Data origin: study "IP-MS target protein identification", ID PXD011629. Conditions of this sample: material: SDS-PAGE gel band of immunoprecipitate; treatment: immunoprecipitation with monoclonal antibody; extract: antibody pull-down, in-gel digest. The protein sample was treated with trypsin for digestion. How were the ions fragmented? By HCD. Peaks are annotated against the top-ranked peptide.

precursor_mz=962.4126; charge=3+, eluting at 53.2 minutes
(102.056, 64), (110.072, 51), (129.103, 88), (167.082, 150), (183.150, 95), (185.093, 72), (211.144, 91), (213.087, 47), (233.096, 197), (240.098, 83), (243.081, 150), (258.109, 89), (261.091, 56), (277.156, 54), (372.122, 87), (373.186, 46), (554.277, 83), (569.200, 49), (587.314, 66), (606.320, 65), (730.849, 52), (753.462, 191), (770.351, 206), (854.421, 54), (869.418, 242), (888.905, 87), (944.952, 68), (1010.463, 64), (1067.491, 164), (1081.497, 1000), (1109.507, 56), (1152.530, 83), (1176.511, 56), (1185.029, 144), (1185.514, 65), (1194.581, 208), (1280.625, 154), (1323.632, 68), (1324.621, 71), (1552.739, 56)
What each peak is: 102.056 a1, 110.072 H immonium, 183.150 LP-CO internal, 185.093 PD-CO internal, 211.144 LP internal, 213.087 PD internal, 233.096 a2, 240.098 EQ-H2O internal, 243.081 b2-H2O, 258.109 EQ internal, 261.091 b2, 372.122 b3-H2O, 554.277 y4, 730.849 y12++, 770.351 y6, 869.418 y7, 944.952 y16++, 1010.463 y17++, 1067.491 y18++, 1081.497 y9, 1194.581 y10, 1323.632 y11
First choice: EMEQSM(ox)NMLNSNHELPDVSEFMTR (90%)
Modified residues: oxidation on M6; Formula: C117H185N33O44S4; Error: +0.8 ppm; Intensity explained: 68%; From protein: Endoplasmic reticulum membrane protein complex subunit 7 (EMC7, Q9NPA0); Taxon: Homo sapiens; Measured neutral mass: 2884.216 Da; Residues the ladder does not order: E1-M2, E3-M6, L9-N12, P16-D17, S19-E20, F21-R24